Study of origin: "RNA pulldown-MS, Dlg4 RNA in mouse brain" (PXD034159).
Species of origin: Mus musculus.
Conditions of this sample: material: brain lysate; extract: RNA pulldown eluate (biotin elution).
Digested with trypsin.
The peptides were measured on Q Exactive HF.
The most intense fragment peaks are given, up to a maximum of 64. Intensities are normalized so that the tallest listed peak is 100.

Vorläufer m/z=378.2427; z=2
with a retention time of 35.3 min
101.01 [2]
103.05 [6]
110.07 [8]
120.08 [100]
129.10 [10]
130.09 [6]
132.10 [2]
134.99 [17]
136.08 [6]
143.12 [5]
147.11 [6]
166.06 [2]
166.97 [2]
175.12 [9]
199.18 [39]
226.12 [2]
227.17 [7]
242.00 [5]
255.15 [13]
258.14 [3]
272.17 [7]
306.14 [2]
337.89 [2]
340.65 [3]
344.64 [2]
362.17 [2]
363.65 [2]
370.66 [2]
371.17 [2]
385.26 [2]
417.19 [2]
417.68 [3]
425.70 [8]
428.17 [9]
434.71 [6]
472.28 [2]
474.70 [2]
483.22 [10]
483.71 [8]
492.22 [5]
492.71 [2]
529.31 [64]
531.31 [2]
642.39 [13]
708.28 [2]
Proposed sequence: LLGSLPR
Chance of being right: 50%
Runners-up: LLGSIPR (50%)
The I/L forms fit the peaks equally well.
Neutral mass: 754.471 Da
Peak assignments under the best match: 175.12 [y1]; 199.18 [a2]; 227.17 [b2]; 255.15 [y2-NH3]; 258.14 [int. LGS]; 272.17 [y2]; 385.26 [y3]; 472.28 [y4]; 529.31 [y5]; 642.39 [y6]